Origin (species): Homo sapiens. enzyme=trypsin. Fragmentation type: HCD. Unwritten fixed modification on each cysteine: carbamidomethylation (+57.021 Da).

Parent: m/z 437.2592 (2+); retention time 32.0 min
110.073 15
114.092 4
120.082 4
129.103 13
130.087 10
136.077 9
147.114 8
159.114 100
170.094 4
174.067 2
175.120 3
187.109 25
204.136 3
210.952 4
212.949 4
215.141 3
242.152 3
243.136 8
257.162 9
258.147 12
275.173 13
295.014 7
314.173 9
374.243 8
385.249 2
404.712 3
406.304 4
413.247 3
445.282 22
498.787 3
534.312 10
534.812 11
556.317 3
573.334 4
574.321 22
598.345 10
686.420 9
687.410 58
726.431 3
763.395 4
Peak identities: y1 (147.11), y2 (275.17), y3 (374.24), y4 (445.28), y5 (574.32), y6 (687.41), b2 (187.11), y1-H2O (129.10), y1-NH3 (130.09), y2-H2O (257.16), y2-NH3 (258.15), a2 (159.11), int(IQ[+0.9840]-CO) (215.14), int(IQ[+0.9840]) (243.14), int(IQ[+0.9840]A) (314.17)
Suggested sequence: SVIQ[+0.9840]AVQK [50%]; SVLQ[+0.9840]AVQK [50%]
The I/L forms fit the peaks equally well.
Precursor neutral mass: 872.504 Da